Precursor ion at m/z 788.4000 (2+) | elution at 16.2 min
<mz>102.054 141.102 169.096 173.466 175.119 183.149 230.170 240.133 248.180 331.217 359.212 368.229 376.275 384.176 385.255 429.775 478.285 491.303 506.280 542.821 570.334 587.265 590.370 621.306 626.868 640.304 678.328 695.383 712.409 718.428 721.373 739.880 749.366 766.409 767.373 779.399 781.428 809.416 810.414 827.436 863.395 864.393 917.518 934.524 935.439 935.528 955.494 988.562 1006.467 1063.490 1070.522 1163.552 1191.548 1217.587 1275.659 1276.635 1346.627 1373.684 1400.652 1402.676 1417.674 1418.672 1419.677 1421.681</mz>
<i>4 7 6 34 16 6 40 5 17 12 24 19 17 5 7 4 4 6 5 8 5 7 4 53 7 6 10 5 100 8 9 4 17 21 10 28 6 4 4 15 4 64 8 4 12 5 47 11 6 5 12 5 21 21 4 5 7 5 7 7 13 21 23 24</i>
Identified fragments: 175.119 y1 | 385.255 y3 | 570.334 y5 | 712.409 y7 | 827.436 y8 | 955.494 y10 | 1070.522 y11 | 1217.587 y12 | 359.212 b1 | 506.280 b2 | 621.306 b3 | 678.328 b4 | 749.366 b5 | 864.393 b6 | 1006.467 b8 | 1063.490 b9 | 1191.548 b10 | 368.229 y3-NH3 | 695.383 y7-NH3 | 810.414 y8-NH3 | 331.217 a1 | 478.285 a2 | 721.373 a5 | 1163.552 a10 | 779.399 prec-H2O²⁺ | 102.054 E immonium | 230.170 tag ion
Candidate: [TMT6plex]-EFDGAN[Deamidated]AAGQPIR - 0.99
Mods: a TMT 6/10/11-plex tag on the N-terminus and deamidation on N6 | Cleavages seen: 10 of 12 | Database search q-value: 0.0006 | Protein match: Putative RNA binding protein (CTHT_0067200, G0SGQ6) | Residues: 150-162 | Order taken from the database: P11-I12

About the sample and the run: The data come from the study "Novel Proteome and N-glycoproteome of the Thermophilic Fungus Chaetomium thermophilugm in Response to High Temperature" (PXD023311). The biological source of the sample is Thermochaetoides thermophila. Peptides were produced with trypsin as the protease. The spectra come from Q Exactive Plus, and fragmentation was by HCD.